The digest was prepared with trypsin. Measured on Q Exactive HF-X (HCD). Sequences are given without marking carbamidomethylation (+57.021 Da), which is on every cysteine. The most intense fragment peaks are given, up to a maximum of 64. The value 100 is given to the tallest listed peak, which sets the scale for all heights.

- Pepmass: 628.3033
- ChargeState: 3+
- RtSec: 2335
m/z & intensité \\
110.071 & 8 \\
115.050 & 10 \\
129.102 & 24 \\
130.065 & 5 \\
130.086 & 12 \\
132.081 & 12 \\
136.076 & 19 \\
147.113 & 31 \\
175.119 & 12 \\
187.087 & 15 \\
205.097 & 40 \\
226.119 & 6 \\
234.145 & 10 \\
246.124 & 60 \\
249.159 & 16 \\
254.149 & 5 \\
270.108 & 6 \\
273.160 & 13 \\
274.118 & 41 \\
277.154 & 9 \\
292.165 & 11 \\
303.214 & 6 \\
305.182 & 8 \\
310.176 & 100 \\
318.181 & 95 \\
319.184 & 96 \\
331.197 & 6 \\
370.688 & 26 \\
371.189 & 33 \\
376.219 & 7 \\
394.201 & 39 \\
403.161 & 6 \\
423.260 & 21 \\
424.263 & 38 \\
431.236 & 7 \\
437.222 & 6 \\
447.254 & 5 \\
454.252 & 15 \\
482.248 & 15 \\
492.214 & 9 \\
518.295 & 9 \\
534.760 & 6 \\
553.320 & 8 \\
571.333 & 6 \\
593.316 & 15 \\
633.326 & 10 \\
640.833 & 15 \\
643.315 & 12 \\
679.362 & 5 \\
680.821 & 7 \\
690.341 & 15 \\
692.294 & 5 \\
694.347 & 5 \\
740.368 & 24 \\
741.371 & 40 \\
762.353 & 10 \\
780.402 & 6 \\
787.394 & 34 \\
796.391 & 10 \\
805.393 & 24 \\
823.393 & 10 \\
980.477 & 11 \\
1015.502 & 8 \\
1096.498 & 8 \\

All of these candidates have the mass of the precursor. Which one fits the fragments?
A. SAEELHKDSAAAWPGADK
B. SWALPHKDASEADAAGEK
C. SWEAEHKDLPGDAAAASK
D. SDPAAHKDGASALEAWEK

Best fit: C
Matched b and y ions: 2 for A, 3 for B, 17 for C and 1 for D.

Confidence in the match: confident
Interpreted peaks: 110.071 [imm. H]; 129.102 [y1-H2O]; 130.086 [y1-NH3]; 147.113 [y1]; 234.145 [y2]; 246.124 [a2]; 270.108 [PGD internal]; 274.118 [b2]; 305.182 [y3]; 376.219 [y4]; 394.201 [y9^2+]; 403.161 [b3]; 447.254 [y5]; 492.214 [b8^2+]; 518.295 [y6]; 633.326 [y7]; 640.833 [y13^2+]; 690.341 [y8]; 787.394 [y9]; 796.391 [y16-H2O^2+]; 805.393 [y16^2+]; 1015.502 [y11]; 1096.498 [b9]